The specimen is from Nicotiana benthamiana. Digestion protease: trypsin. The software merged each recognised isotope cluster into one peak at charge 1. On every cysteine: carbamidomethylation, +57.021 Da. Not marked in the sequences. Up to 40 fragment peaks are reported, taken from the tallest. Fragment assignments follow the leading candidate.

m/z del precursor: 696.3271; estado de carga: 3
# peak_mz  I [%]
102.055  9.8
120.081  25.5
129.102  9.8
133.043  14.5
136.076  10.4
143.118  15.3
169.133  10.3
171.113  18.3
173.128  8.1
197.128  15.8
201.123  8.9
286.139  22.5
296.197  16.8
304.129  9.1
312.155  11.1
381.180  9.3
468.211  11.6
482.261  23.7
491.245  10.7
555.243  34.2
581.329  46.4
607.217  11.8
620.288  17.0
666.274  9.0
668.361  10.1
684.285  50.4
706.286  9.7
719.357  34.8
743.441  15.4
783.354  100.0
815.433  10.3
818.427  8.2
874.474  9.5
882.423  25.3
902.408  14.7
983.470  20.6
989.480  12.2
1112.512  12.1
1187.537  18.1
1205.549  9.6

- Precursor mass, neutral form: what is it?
  It is 2085.959 Da, since (m/z − 1.00728) × 3 gives that value.

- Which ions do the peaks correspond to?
  381.180 y3 +SM(ox)K | 468.211 y4 +S | 555.243 y5 +S | 684.285 y6 +E | 783.354 y7 +V | 882.423 y8 +V | 983.470 y9 +T | 1112.512 y10 +E | 171.113 b2 +VA | 286.139 b3 +D | 482.261 b5 +PV | 581.329 b6 +V | 668.361 b7 +S | 815.433 b8 +F | 1205.549 b11 +CET | 129.102 y1-H2O | 491.245 y5-CH4SO | 620.288 y6-CH4SO | 666.274 y6-H2O | 719.357 y7-CH4SO | 818.427 y8-CH4SO | 1187.537 b11-H2O | 143.118 a2 | 169.133 int PV-CO | 173.128 int TV-CO | 197.128 int PV | 201.123 int TV | 296.197 int PVV | 312.155 int DPV | 102.055 Imm-E | 120.081 Imm-F | 133.043 Imm-C(cam)

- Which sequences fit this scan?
  #1 VADPVVSFCETVVESSSM(ox)K: near certain

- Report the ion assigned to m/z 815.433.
  Peak m/z 815.433 -> b8: the first 8 residues (VADPVVSF), charge 1+.

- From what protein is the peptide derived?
  SNU114 homolog (LOC104242211, A0A1U7Y0V7, Nicotiana sylvestris), residues 669 to 687 (shared; other genes: 1).

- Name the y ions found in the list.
  y3, y4, y5, y6, y7, y8, y9 and y10.

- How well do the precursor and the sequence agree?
  Theory gives m/z 696.3272; the error is then -0.2 ppm.